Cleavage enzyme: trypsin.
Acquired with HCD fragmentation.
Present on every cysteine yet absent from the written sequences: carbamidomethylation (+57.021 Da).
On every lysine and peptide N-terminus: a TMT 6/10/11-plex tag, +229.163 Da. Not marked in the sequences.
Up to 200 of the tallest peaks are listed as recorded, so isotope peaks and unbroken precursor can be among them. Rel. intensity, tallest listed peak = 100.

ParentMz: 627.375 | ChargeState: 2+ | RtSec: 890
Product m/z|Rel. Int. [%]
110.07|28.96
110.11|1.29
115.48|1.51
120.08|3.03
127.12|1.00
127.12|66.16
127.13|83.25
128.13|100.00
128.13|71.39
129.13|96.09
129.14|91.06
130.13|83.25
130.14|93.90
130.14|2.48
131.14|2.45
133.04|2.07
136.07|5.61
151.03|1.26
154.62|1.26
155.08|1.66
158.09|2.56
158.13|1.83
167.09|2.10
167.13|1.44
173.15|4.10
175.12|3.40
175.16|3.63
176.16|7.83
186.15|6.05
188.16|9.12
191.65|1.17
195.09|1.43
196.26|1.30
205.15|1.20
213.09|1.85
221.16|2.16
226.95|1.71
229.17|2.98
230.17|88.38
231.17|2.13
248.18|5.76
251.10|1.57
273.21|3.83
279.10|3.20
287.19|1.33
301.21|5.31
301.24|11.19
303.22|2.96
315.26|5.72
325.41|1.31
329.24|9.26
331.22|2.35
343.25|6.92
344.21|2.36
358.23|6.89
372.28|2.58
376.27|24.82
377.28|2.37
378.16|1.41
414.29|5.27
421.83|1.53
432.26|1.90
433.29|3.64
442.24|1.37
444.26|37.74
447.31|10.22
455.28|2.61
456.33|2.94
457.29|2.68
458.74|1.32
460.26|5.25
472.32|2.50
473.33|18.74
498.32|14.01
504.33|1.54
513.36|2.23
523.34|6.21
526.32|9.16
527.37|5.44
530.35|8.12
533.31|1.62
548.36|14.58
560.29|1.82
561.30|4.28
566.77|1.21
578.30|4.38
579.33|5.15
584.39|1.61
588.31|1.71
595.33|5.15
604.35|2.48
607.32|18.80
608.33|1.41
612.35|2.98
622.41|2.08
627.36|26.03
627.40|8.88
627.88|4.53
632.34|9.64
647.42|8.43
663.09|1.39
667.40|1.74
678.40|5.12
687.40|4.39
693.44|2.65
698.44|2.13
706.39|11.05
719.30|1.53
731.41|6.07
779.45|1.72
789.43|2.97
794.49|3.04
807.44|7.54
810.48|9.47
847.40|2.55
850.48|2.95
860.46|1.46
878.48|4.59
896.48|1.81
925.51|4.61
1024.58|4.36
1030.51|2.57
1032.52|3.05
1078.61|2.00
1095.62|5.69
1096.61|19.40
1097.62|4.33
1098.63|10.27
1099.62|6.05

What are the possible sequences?
VDYVTAK
Estimated confidence: firm, 99%

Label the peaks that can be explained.
y1 376.27 | y2 447.31 | y3 548.36 | y4 647.42 | y5 810.48 | y6 925.51 | b1 329.24 | b2 444.26 | b3 607.32 | b4 706.39 | b5 807.44 | b6 878.48 | y3-18 530.35 | b5-18 789.43 | b6-18 860.46 | a1 301.24 | a3 579.33 | a4 678.40 | a5 779.45 | a6 850.48 | int(DYV) 378.16 | imm. Y 136.07 | cleaved tag 230.17 | reporter 127.12 | reporter 127.12 | reporter 127.13 | reporter 128.13 | reporter 128.13 | reporter 129.13 | reporter 129.14 | reporter 130.13 | reporter 130.14 | reporter 130.14 | reporter 131.14 | cleaved tag M+1 231.17 | y1 M+1 377.28 | b3 M+1 608.33
Probably co-isolated: IIACDGGGGALGHPK (3+, m/z 627.68): b2 456.33 | y2 473.33 | b3 527.37 | y4 667.40 | b4 687.40 | b9 1030.51